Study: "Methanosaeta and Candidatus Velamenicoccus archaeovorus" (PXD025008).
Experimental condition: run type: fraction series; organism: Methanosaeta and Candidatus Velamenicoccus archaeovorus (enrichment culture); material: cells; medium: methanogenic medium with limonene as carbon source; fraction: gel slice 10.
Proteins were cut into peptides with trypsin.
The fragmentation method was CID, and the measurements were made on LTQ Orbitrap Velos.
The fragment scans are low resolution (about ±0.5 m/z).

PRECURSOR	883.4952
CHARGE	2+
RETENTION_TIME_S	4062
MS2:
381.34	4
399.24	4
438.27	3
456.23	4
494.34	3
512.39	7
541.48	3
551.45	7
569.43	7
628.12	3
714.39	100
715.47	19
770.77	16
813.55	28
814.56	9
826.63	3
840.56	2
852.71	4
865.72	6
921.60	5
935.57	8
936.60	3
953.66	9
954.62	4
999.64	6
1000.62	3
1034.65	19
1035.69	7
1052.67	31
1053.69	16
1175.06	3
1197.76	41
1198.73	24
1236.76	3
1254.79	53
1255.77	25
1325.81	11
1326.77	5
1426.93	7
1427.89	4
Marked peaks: y6+ 714.39, y7+ +V 813.55, y8+ +W 999.64, y10+ +PT 1197.76, y11+ +G 1254.79, y11++ 628.12, y12+ +A 1325.81, y13+ +T 1426.93, y14++ +I 770.77, b5+ 512.39, b6+ +G 569.43, b9+ +PTW 953.66, b10+ +V 1052.67, y11-H2O+ 1236.76, b5-H2O+ 494.34, b6-H2O+ 551.45, b9-H2O+ 935.57, b10-H2O+ 1034.65, a6+ 541.48, y6+ iso1 715.47, y7+ iso1 814.56, b9-H2O+ iso1 936.60, b9+ iso1 954.62, y8+ iso1 1000.62, b10-H2O+ iso1 1035.69, b10+ iso1 1053.69, y10+ iso1 1198.73, y11+ iso1 1255.77, y12+ iso1 1326.77, y13+ iso1 1427.89
Call: ILITAGPTWVPIDDVR [99%]
Chemical formula: C82H132N20O23 | Monoisotopic mass: 1764.9774 Da | Cleavages seen: 8 of 15 | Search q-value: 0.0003 | Precursor neutral mass: 1764.976 Da | Order not fixed by the main ion series: P7-T8, P11-R16